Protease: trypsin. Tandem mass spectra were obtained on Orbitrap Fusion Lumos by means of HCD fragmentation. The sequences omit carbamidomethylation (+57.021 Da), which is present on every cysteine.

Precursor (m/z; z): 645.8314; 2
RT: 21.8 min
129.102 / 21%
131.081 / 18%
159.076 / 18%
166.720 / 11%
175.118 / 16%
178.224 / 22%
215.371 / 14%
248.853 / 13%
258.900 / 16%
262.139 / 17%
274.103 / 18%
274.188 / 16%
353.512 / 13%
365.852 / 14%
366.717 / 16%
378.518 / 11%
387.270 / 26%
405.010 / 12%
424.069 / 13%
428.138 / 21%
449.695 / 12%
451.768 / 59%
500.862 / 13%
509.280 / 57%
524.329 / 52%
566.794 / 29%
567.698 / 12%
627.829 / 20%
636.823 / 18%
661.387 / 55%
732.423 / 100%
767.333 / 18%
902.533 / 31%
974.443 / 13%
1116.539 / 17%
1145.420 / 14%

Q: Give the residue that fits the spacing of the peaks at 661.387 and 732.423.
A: The difference is 71.036, which corresponds to alanine (A), residue mass 71.037.

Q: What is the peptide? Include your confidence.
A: SADDGIAHHLVR
Confidence: almost certain, 99%

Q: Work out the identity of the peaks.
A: {"175.12": "y1", "274.19": "y2", "387.27": "y3", "524.33": "y4", "661.39": "y5", "732.42": "y6", "366.72": "y6(2+)", "902.53": "y8", "451.77": "y8(2+)", "509.28": "y9(2+)", "566.79": "y10(2+)", "159.08": "b2", "274.10": "b3", "767.33": "b8", "1116.54": "b11", "428.14": "b5-H2O", "131.08": "a2", "636.82": "parent-H2O(2+)"}

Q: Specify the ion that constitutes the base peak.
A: m/z 732.423 is due to y6, that is, the last 6 residues (AHHLVR), charge 1+.

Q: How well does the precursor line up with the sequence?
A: The mass error is +0.5 ppm, as the calculated m/z is 645.8311.